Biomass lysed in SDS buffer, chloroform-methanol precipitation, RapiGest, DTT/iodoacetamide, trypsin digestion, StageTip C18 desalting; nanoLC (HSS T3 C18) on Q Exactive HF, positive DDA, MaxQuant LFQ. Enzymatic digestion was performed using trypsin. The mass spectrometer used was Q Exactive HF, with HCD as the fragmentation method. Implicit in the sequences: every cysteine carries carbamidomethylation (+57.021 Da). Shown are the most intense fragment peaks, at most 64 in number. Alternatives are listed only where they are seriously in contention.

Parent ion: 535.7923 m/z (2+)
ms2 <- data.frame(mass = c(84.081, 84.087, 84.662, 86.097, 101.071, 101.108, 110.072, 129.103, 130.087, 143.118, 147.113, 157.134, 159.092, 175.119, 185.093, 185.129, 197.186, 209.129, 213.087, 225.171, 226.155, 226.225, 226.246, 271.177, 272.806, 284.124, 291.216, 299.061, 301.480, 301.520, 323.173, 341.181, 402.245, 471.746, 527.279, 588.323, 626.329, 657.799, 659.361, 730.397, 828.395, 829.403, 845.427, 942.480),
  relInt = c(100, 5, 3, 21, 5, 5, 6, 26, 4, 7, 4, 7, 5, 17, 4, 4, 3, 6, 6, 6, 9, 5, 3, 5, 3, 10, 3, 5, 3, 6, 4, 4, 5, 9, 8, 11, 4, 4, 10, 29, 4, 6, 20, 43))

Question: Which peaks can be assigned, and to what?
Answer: y1 175.119; y3 402.245; y4 588.323; y5 659.361; y6 730.397; y7 845.427; y8 942.480; y8(2+) 471.746; b2 226.155; b3 341.181; y7-17 828.395; b2-17 209.129; b3-18 323.173; a1 101.108; parent-17(2+) 527.279; int(PD-28) 185.093; int(PD) 213.087; int(PDA) 284.124; Imm-K-17 84.081; Imm-L/I 86.097; Imm-W 159.092

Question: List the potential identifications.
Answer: KPDAAWLNR (confidence 0.99)

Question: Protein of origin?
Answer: ABC transporter ATP-binding protein (OGH68_14380, A0ABY6I6B7), residues 133 to 141.

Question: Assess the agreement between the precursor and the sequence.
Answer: The deviation from the calculated m/z of 535.7907 is +3.0 ppm.